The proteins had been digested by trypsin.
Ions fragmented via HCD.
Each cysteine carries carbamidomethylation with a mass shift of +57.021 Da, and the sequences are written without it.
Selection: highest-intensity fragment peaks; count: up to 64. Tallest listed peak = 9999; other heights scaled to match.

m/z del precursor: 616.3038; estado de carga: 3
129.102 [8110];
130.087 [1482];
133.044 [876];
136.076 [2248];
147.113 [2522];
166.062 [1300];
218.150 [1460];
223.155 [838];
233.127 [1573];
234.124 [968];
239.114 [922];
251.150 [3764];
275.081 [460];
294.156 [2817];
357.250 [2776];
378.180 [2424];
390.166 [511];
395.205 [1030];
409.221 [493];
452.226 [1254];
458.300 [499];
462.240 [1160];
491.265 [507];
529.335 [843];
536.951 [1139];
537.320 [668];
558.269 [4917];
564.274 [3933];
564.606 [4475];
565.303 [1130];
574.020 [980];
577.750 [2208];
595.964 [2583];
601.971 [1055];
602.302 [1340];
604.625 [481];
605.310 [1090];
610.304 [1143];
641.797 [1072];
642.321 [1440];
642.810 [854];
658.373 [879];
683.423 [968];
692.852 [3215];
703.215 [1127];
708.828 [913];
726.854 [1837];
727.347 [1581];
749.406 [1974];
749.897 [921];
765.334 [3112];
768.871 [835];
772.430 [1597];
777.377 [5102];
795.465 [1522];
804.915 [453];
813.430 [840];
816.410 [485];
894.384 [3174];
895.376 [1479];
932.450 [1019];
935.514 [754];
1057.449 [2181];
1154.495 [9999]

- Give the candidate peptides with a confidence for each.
  (+43.01)-IHTGIKPYECNICAK (99%)

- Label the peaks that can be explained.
  - a1, 129.102
- y1-17, 130.087
- Imm-C(cam), 133.044
- Imm-Y, 136.076
- y1, 147.113
- y2, 218.150
- int. HT, 239.114
- int. CN, 275.081
- b2, 294.156
- y3, 378.180
- int. PYE, 390.166
- b3, 395.205
- int. HTGI, 409.221
- b4, 452.226
- y4, 491.265
- y14^3+, 564.274
- y14^3+ 13C, 564.606
- b5, 565.303
- y9^2+, 577.750
- y5, 605.310
- precursor-18^3+, 610.304
- y10^2+, 641.797
- y12^2+, 726.854
- y6, 765.334
- y13-17^2+, 768.871
- y13^2+, 777.377
- y7, 894.384
- b8-18, 935.514
- y8, 1057.449
- y9, 1154.495